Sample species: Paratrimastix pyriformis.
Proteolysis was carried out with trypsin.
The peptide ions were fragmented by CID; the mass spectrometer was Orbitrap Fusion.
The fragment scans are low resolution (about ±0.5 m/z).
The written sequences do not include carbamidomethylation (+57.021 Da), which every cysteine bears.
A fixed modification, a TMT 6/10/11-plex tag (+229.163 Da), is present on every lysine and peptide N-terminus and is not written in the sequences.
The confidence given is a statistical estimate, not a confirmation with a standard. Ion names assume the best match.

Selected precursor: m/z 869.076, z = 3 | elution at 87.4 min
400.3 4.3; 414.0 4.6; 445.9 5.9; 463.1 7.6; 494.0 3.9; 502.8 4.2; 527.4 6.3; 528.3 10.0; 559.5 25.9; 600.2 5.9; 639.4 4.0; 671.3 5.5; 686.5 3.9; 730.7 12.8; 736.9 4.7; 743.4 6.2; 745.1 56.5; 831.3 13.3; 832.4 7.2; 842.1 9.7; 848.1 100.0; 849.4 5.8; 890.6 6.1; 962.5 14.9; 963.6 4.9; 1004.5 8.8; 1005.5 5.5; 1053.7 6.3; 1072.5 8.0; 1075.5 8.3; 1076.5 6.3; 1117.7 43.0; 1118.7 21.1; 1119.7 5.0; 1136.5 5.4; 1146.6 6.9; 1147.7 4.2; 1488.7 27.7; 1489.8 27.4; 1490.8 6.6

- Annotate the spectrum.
  b2 400.3
y3 463.1
b3 528.3
b9++ 559.5
y4 600.2
y10++ 639.4
y5 671.3
b5 686.5
b12++ 730.7
b6 743.4
y12++ 745.1
y6 831.3
y6 isotope 832.4
b7 890.6
y7 962.5
y7 isotope 963.6
b8 1004.5
b8 isotope 1005.5
y8 1075.5
y8 isotope 1076.5
b9 1117.7
b9 isotope 1118.7
y9 1146.6
y9 isotope 1147.7
y12 1488.7
y12 isotope 1489.8

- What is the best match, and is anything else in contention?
  VAQTGGM[Oxidation]NIPNMALMCAHQCR (confidence 0.99)

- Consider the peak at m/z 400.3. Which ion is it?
  Assignment for m/z 400.3: b2, i.e. the first 2 residues (VA), charge 1+.

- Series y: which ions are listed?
  y3, y4, y5, y6, y7, y8, y9, y10 and y12.

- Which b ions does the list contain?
  b2, b3, b5, b6, b7, b8, b9 and b12.